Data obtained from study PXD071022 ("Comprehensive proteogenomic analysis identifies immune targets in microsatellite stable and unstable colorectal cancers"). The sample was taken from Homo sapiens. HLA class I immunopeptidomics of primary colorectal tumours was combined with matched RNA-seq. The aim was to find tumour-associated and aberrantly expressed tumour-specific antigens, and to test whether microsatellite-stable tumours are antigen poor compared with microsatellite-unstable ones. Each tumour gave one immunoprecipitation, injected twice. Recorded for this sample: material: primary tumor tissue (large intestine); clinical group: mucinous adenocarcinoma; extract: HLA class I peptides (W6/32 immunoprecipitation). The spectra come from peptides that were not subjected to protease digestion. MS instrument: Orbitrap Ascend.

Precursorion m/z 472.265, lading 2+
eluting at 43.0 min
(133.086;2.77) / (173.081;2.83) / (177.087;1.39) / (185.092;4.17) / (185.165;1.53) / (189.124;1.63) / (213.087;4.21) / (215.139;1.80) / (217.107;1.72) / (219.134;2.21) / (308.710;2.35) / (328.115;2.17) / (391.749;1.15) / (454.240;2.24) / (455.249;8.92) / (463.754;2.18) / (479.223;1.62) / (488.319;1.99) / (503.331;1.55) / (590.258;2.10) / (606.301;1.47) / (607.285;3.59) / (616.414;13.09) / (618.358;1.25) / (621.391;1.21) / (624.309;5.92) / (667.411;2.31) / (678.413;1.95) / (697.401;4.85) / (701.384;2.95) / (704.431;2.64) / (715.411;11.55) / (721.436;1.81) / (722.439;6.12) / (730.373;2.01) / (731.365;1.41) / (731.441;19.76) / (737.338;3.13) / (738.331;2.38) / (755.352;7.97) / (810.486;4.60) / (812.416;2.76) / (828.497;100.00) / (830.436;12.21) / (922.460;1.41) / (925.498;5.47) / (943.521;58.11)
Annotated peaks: y2 +SI = 219.134; y4 +RI = 488.319; y5 +K = 616.414; y5++ = 308.710; y6 +D = 731.441; y7 +P = 828.497; b2 +DP = 213.087; b3 +D = 328.115; b7 = 812.416; y7-H2O = 810.486; a2 = 185.092; parent-NH3++ = 463.754; parent = 943.521; int. PDKRIS = 697.401
Leading candidate: DPDKRISI
How sure: 0.99
Formula: C40H70N12O14 | Monoisotopic mass: 942.5134 Da | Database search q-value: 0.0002 | Measured neutral mass: 942.515 Da | Residues the ladder does not order: R5-I6